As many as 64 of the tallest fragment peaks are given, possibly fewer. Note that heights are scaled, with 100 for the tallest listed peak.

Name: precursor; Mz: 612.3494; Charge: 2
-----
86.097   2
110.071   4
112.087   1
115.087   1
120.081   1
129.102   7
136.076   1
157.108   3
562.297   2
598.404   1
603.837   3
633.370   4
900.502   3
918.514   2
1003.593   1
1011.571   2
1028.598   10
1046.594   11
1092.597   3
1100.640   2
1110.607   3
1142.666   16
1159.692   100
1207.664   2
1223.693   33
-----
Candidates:
1) RYLEVM[Oxidation]RKL (fairly high)
Elemental formula: C54H94N16O14S
Calculated monoisotopic mass: 1222.6856 Da
Cleavages seen: 2 of 8
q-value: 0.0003
Species: Homo sapiens
Ion assignments:
immonium L/I: 86.097
immonium R-NH3: 112.087
immonium Y: 136.076
b(4): 562.297
y(5)-CH4SO: 598.404
precursor-NH3++: 603.837
b(7)-CH4SO: 900.502
y(8)-CH4SO: 1003.593
b(8)-CH4SO: 1028.598
b(8): 1092.597
precursor: 1223.693

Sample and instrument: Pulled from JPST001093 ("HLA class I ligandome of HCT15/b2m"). Organism(s): Homo sapiens. Immunopeptidomics study profiling the HLA class I ligandome (peptides presented by HLA class I) of the colorectal cancer cell line HCT15 carrying beta-2-microglobulin (HCT15/b2m). HLA class I complexes were immunoprecipitated with the W6/32 antibody and the eluted peptides analysed by LC-MS/MS; a single run is deposited. Was there a digestion step? No, the peptides were measured without protease treatment. Instrument = Q Exactive.